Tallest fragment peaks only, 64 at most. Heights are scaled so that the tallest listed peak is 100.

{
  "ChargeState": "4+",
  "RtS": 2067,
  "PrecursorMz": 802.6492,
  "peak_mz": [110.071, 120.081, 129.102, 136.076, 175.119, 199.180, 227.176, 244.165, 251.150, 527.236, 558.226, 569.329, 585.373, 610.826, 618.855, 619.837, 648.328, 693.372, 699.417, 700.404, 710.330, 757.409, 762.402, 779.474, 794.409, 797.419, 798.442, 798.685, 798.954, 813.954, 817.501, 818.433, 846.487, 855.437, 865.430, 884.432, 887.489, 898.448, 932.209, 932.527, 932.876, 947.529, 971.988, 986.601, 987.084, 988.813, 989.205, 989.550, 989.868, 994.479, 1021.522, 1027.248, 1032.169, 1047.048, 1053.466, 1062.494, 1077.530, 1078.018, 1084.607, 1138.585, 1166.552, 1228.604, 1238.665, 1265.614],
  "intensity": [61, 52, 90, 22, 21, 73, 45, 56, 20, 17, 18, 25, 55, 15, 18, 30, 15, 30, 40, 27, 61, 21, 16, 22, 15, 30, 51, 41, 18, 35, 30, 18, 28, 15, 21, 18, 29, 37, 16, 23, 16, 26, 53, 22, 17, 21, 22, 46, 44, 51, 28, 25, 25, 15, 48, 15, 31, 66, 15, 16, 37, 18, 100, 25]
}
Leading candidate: ILAEMGHGDEIVFSDAHFPGHTFNPTVLR
Certainty: firm
Also possible: none found
Modifications: none
Calculated mass: 3206.5608 Da
Mass error: +2.2 ppm
Backbone bonds with an ion: 16 of 28
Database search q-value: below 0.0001
Species: Akkermansia muciniphila
Neutral mass: 3206.568 Da
Order not shown by the fragments: A3-H7, G8-E10, S14-D15, A16-H17, P19-G20, P25-L28
Fragment ions:
  110.071 Imm-H
  120.081 Imm-F
  175.119 y1
  199.180 a2
  227.176 b2
  527.236 b10^2
  585.373 y5
  610.826 y11-H2O^2
  619.837 y11^2
  648.328 y17^3
  693.372 y12^2
  699.417 y6
  797.419 y14^2
  846.487 y7
  898.448 y16^2
  947.529 y8
  971.988 y17^2
  994.479 y27^3
  1021.522 y18^2
  1032.169 y28^3
  1053.466 b10
  1062.494 b20^2
  1166.552 b11
  1228.604 y22^2
  1238.665 y11
  1265.614 b12

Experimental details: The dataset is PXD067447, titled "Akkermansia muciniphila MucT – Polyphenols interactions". Source species: Akkermansia muciniphila ATCC BAA-835. The sample: strain: MucT (ATCC BAA-835); material: cells; medium: basal medium; treatment: vehicle control; time: 21 h. Protease for the digest: trypsin. Setup: Orbitrap Exploris 480, HCD.